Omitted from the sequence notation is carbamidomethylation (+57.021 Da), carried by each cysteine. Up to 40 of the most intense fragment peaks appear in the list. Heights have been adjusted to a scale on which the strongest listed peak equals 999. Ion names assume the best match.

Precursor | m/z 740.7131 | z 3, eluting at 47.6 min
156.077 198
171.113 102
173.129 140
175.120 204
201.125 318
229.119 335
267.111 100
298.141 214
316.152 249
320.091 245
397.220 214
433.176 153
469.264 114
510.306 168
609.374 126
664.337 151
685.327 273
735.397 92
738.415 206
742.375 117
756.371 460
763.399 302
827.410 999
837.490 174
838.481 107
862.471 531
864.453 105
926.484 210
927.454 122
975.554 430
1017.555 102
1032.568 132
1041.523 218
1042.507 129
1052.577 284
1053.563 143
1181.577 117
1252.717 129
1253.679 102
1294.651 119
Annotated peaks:
- 175.120: y1 +R
- 469.264: y3 +FF
- 685.327: y5 +SE
- 756.371: y6 +A
- 827.410: y7 +A
- 926.484: y8 +V
- 1041.523: y9 +D
- 664.337: b6
- 763.399: b7 +V
- 862.471: b8 +V
- 975.554: b9 +I
- 1032.568: b10 +G
- 1294.651: b12 +M[Oxidation]D
- 171.113: IG internal
- 320.091: GM[Oxidation]D internal
- 433.176: IGM[Oxidation]D internal
Proposed peptides:
1) AGYTDK[Dimethyl]VVIGM[Oxidation]DVAASEFFR (80%)
Observed mass: 2219.117 Da

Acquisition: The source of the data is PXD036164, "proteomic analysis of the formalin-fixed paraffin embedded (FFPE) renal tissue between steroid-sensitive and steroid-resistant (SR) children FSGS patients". The sample is from Homo sapiens. Pediatric focal segmental glomerulosclerosis patients were compared by steroid response to find proteins and pathways linked to steroid resistance. Formalin-fixed paraffin-embedded renal biopsies from steroid-sensitive and steroid-resistant patients were profiled by label-free LC-MS/MS proteomics. Proteins were proteolysed with trypsin. The measurements used Q Exactive HF as the mass spectrometer and HCD for fragmentation.